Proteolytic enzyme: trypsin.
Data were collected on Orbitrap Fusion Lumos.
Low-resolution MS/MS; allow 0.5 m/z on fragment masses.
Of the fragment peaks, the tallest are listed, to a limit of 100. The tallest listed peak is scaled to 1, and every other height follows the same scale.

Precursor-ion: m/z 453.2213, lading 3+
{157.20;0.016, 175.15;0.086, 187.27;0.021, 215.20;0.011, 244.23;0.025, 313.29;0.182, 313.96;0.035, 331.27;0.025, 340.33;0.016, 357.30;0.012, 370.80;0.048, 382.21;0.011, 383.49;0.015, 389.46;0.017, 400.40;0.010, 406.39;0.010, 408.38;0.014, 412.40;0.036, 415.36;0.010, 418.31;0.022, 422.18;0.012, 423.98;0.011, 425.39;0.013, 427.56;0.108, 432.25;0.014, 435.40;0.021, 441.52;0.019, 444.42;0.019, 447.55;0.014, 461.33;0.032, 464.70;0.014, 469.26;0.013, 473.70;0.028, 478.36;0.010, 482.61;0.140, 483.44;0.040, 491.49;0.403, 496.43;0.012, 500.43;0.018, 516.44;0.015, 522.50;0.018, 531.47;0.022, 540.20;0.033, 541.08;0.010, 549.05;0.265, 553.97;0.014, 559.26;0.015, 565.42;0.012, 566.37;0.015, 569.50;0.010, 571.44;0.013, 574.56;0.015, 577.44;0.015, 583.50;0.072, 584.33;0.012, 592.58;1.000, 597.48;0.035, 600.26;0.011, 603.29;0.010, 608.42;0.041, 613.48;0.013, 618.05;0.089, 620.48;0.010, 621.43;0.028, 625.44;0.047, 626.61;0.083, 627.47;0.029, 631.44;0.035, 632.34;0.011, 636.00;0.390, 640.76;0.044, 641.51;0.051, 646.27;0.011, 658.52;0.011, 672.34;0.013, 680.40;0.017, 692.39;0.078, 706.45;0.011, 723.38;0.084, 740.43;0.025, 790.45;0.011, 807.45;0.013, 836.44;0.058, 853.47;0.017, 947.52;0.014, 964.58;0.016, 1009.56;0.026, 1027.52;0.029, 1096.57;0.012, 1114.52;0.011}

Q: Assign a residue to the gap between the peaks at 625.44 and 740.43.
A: Delta = 114.99; match: aspartate (D) (residue mass 115.03).

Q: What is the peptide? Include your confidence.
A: SSSDQLDFFRR
Confidence in the match: 0.99

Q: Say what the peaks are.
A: 331.27 y2, 625.44 y4, 740.43 y5, 370.80 y5^2, 427.56 y6^2, 491.49 y7^2, 549.05 y8^2, 636.00 y10^2, 618.05 b6, 1027.52 b9, 461.33 y3-NH3, 608.42 y4-NH3, 723.38 y5-NH3, 1009.56 b9-H2O, 175.15 y1 or b2, 313.29 y2-H2O or y4^2, 482.61 y7-H2O^2 or y7-NH3^2, 592.58 y9^2 or b10^2

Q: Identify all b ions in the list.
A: b6 and b9.

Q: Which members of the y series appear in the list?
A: y2, y4, y5, y6, y7, y8 and y10.

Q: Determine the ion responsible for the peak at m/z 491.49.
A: The signal at m/z 491.49 is annotated y7^2: the last 7 residues (QLDFFRR), charge 2+.

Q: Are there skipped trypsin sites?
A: It contains 1, located after R10.